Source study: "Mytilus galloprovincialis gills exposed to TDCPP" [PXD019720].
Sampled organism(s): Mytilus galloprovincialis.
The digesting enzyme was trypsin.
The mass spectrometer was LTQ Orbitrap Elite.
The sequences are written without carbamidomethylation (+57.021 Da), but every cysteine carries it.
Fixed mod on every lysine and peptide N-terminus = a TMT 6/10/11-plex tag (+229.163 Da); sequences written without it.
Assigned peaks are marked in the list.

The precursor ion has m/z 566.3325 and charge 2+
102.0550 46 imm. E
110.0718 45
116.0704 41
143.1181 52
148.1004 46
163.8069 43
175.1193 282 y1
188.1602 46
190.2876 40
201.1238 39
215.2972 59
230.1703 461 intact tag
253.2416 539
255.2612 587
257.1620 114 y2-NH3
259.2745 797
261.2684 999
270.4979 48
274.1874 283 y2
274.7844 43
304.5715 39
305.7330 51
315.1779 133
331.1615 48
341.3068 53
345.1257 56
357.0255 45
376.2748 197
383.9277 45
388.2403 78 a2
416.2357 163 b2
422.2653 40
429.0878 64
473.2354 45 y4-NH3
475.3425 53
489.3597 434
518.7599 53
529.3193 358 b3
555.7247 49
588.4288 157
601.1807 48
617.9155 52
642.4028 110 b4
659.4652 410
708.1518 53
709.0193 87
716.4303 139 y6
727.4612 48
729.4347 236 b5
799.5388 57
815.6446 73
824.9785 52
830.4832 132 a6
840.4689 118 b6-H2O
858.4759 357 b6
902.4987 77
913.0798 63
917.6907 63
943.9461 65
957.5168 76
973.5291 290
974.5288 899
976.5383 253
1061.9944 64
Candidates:
* GELLSEVR (prob. 98%)
Mods: only the fixed ones; Elemental formula: C46[13C]4H87N12[15N]O16; Calculated monoisotopic mass: 1130.6498 Da; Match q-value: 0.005; Protein: Axonemal dynein light chain domain-containing protein 1 (MGAL_10B013181, A0A8B6EFB5); Organism: Mytilus galloprovincialis; Observed mass: 1130.650 Da